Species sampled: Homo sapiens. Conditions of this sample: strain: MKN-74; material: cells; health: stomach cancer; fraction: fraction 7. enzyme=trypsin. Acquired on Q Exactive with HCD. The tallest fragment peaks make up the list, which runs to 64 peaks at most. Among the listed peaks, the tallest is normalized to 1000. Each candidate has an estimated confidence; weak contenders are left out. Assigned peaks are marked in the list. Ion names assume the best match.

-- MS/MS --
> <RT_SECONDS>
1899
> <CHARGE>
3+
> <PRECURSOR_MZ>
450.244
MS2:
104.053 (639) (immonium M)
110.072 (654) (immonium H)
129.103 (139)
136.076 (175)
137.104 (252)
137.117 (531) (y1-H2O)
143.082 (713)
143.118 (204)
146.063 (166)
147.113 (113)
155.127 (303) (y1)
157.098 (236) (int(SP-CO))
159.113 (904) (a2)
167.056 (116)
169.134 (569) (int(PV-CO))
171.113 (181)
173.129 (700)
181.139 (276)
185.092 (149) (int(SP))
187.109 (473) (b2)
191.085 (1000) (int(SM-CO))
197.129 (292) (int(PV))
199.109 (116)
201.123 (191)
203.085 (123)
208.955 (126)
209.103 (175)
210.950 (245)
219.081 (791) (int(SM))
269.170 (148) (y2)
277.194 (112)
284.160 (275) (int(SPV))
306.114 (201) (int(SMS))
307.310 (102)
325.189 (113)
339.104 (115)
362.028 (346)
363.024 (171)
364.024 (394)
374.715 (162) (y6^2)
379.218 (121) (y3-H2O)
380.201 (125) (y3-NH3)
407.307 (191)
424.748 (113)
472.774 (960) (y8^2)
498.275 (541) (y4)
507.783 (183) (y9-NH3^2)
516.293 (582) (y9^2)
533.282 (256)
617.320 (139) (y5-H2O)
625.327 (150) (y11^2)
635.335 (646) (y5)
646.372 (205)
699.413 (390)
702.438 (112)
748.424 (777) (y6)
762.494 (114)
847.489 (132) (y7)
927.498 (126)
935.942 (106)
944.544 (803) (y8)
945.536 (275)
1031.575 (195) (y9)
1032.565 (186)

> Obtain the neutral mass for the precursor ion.
By the relation M = (m/z − 1.00728) × 3, M is 1347.710 Da.

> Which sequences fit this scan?
VSMSPVLHTQNK[Label:13C(6)15N(2)] (prob. 99%)